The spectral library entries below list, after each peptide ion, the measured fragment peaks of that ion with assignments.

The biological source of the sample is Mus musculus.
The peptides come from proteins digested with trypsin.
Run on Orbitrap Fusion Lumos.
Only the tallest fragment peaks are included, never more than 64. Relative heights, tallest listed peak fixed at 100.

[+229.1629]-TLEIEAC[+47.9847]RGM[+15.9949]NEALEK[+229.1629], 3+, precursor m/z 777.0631
1072.574, 14
955.528, 18
932.523, 21 (y6)
929.549, 36
911.537, 11
886.506, 53 (b6)
821.374, 6 (b12 2+ 13C)
820.876, 6 (b12 2+)
818.481, 26 (y5)
815.470, 76 (b5)
800.471, 18 (y5-H2O)
787.477, 9 (a5)
771.726, 7
755.418, 6
750.071, 14
749.740, 8
744.069, 9
728.741, 29
728.407, 11
728.341, 6
722.735, 8
699.423, 6
689.439, 64 (y4)
686.428, 62 (b4)
684.874, 6
658.433, 9 (a4)
646.845, 38 (y9 2+)
638.334, 11 (y9-NH3 2+)
630.228, 6
628.386, 6
625.815, 9 (b9 2+)
618.402, 62 (y3)
616.812, 9 (b9-H2O 2+)
614.845, 63 (y9-CH4SO 2+)
606.333, 20
597.304, 9 (b8 2+)
573.344, 100 (b3)
556.820, 23
556.318, 16
547.192, 7
545.348, 11 (a3)
505.318, 62 (y2)
490.318, 6
447.312, 7
444.302, 31 (b2)
416.307, 7 (a2)
401.234, 8 (y5-NH3 2+)
376.275, 75 (y1)
331.218, 33 (b1)
308.102, 9 (internal C[+47.9847]R)
303.222, 6 (a1)
297.167, 8
287.191, 6
248.180, 14
230.170, 85 (intact tag)
227.066, 6
214.097, 8
213.086, 6
199.071, 6
178.322, 54
176.159, 10
175.119, 7
110.071, 8
102.055, 7 (imm. E)
P(correct): 0.90

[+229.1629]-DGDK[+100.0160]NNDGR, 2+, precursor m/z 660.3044
1164.484, 18
1162.472, 27
1161.475, 14
1147.462, 5
1145.474, 4
1144.448, 5
1090.437, 6
1088.467, 56 (b7)
1071.442, 4 (b7-NH3)
1070.452, 2 (b7-H2O)
1065.465, 2
1062.454, 3
1016.484, 2
988.452, 7
975.411, 5 (y8)
973.440, 6 (b6)
950.439, 3
949.440, 2
947.429, 5
946.438, 2
876.421, 2
875.391, 2
873.424, 9
859.397, 6 (b5)
803.364, 8 (y6)
777.395, 3
775.382, 4
774.382, 2
745.355, 7 (b4)
717.358, 2 (a4)
703.346, 2
701.377, 7
651.792, 15 (prec-NH3 2+)
651.299, 9 (prec-H2O 2+)
639.291, 3
610.296, 49
601.783, 3
601.288, 2
579.290, 3
575.252, 3 (y5)
558.226, 4 (y5-NH3)
552.782, 79
544.270, 3
535.756, 2
524.271, 2
517.245, 9 (b3)
466.758, 47
461.209, 3 (y4)
444.183, 2 (y4-NH3)
347.167, 3 (y3)
345.197, 4 (b1)
330.269, 2
330.141, 2 (y3-NH3)
312.130, 2
273.071, 2
232.140, 100 (y2)
230.170, 12 (intact tag)
216.050, 4
215.113, 6 (y2-NH3)
178.324, 15
175.118, 8 (y1)
173.149, 2
158.092, 6 (y1-NH3)
112.087, 3 (imm. R-NH3)
P(correct): 0.90